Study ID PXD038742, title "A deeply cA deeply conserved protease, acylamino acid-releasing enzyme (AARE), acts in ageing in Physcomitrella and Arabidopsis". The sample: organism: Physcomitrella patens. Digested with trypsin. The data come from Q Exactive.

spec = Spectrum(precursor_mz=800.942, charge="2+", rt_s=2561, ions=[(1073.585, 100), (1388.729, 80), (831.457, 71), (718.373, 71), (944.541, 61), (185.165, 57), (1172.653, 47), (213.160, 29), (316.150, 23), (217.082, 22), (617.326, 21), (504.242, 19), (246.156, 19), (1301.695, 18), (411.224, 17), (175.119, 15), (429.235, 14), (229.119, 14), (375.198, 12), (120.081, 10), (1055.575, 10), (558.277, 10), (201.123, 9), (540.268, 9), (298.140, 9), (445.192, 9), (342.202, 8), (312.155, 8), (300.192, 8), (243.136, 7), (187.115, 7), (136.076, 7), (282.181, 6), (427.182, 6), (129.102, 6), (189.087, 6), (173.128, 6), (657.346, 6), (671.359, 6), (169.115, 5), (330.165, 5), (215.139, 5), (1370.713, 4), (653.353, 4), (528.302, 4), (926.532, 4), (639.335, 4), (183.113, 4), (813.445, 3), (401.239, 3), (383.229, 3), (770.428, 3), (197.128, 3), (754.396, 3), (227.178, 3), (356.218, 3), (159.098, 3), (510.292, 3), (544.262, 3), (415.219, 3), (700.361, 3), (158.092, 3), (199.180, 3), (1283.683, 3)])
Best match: LVSEVELLTLEEAR (confidence 0.99)
Calculated mass: 1599.8720 Da | Intensity explained: 89% | Cleavages seen: 12 of 13 | Source protein: Ribosomal protein L7/L12 C-terminal domain-containing protein (LOC112277694, A0A7I4ERS9) | Measured neutral mass: 1599.869 Da | Order taken from the database: L1-V2
Interpreted peaks:
158.092  y(1)-NH3
175.119  y(1)
185.165  a(2)
189.087  SE-CO internal
197.128  LT-H2O internal
199.180  LL-CO internal
201.123  EV-CO internal
213.160  b(2)
215.139  LT internal
217.082  SE internal
227.178  LL internal
229.119  EV internal
243.136  EL internal
246.156  y(2)
282.181  b(3)-H2O
298.140  VSE-H2O internal
300.192  b(3)
316.150  VSE internal
342.202  VEL internal
356.218  ELL internal
375.198  y(3)
401.239  a(4)
411.224  b(4)-H2O
415.219  VSEV internal
429.235  b(4)
445.192  SEVE internal
504.242  y(4)
510.292  b(5)-H2O
528.302  b(5)
617.326  y(5)
639.335  b(6)-H2O
657.346  b(6)
700.361  y(6)-H2O
718.373  y(6)
770.428  b(7)
813.445  y(7)-H2O
831.457  y(7)
926.532  y(8)-H2O
944.541  y(8)
1055.575  y(9)-H2O
1073.585  y(9)
1172.653  y(10)
1283.683  y(11)-H2O
1301.695  y(11)
1370.713  y(12)-H2O
1388.729  y(12)